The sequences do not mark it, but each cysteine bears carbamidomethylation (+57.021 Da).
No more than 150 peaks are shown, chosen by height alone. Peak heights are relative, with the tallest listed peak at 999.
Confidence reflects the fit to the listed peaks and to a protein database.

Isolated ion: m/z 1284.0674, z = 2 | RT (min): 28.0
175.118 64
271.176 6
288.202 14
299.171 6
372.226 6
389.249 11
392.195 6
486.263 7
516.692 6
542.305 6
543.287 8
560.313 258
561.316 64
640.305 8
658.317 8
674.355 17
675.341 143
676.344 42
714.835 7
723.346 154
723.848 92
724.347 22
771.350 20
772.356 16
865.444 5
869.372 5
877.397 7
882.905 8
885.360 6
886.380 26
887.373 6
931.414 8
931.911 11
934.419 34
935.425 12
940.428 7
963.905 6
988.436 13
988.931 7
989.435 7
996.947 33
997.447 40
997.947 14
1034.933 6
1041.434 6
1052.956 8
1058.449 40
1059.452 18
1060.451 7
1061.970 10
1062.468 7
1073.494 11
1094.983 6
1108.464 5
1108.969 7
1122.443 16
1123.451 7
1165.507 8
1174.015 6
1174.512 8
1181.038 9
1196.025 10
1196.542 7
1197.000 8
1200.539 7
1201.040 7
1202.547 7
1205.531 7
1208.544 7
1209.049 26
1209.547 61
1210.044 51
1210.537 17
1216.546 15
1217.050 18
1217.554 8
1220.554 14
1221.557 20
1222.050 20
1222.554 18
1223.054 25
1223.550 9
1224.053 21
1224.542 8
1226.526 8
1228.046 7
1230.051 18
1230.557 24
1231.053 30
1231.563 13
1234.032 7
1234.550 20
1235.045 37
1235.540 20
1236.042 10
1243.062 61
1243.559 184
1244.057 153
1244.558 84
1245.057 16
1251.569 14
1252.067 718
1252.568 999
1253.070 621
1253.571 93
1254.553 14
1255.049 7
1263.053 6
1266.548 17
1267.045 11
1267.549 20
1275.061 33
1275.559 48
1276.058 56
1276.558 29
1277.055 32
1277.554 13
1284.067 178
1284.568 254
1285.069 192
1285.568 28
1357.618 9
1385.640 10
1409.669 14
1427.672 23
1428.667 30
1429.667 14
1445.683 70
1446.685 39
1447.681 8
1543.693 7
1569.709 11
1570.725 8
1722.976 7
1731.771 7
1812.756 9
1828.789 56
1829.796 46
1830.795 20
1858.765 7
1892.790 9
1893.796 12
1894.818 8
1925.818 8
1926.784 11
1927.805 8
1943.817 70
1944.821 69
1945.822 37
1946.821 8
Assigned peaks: 175.12 (y1), 271.18 (a3), 288.20 (y2), 299.17 (b3), 372.23 (y3-NH3), 389.25 (y3), 486.26 (y4-NH3), 542.31 (y5-H2O), 543.29 (y5-NH3), 560.31 (y5), 561.32 (y5 M+1), 658.32 (y6-NH3), 675.34 (y6), 676.34 (y6 M+1), 714.84 (y13-NH3²⁺), 723.35 (y13²⁺), 723.85 (y13²⁺ M+1), 724.35 (y13²⁺ M+2), 877.40 (y8), 882.91 (y16²⁺), 931.41 (y17-NH3²⁺), 931.91 (y17-NH3²⁺ M+1), 934.42 (y9), 935.43 (y9 M+1), 988.44 (y18-NH3²⁺), 988.93 (y18-NH3²⁺ M+1), 989.44 (y18-NH3²⁺ M+2), 996.95 (y18²⁺), 997.45 (y18²⁺ M+1), 997.95 (y18²⁺ M+2), 1052.96 (y19-NH3²⁺), 1058.45 (b10-CH4SO), 1059.45 (b10-CH4SO M+1), 1060.45 (b10-CH4SO M+2), 1073.49 (y10-NH3), 1122.44 (b10), 1123.45 (b10 M+1), 1197.00 (b22²⁺), 1220.55 (y11-NH3), 1221.56 (y11-NH3 M+1), 1222.55 (y11-NH3 M+2), 1223.55 (y11-NH3 M+3), 1252.07 (precursor-CH4SO²⁺), 1252.57 (precursor-CH4SO²⁺ M+1), 1253.07 (precursor-CH4SO²⁺ M+2), 1253.57 (precursor-CH4SO²⁺ M+3), 1266.55 (b12-CH4SO), 1267.55 (b12-CH4SO M+1), 1275.06 (precursor-H2O²⁺), 1275.56 (precursor-H2O²⁺ M+1), 1276.06 (precursor-H2O²⁺ M+2), 1276.56 (precursor-H2O²⁺ M+3), 1284.07 (precursor²⁺), 1284.57 (precursor²⁺ M+1), 1285.07 (precursor²⁺ M+2), 1285.57 (precursor²⁺ M+3), 1357.62 (y12-NH3), 1427.67 (y13-H2O), 1428.67 (y13-NH3), 1429.67 (y13-NH3 M+1), 1445.68 (y13), 1446.69 (y13 M+1), 1447.68 (y13 M+2), 1543.69 (y14-NH3), 1569.71 (b14-CH4SO), 1570.73 (b14-CH4SO M+1), 1828.79 (b17-CH4SO), 1829.80 (b17-CH4SO M+1), 1830.80 (b17-CH4SO M+2), 1892.79 (b17), 1893.80 (b17 M+1), 1943.82 (b18-CH4SO), 1944.82 (b18-CH4SO M+1), 1945.82 (b18-CH4SO M+2), 1946.82 (b18-CH4SO M+3)
Possible peptides:
- IGQM[+15.9949]ENNFGDAHFRGSDN[+0.9840]GNTIR - 90%
Chemical formula: C105H159N35O39S | Error: -2.1 ppm | Backbone bonds with an ion: 11 of 22 | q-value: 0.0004 | From protein: Porin (Fjoh_1779, A5FJ03) | Residues: 168-190 | Measured neutral mass: 2566.120 Da | Residues the ladder does not order: I1-Q3, M4-E5, F8-D10, A11-R14, S16-D17, G19-N20

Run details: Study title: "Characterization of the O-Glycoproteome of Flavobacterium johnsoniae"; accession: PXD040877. Sampled organism(s): Flavobacterium johnsoniae UW101. Protein digestion was performed with trypsin. Instrument used: Orbitrap Fusion Lumos.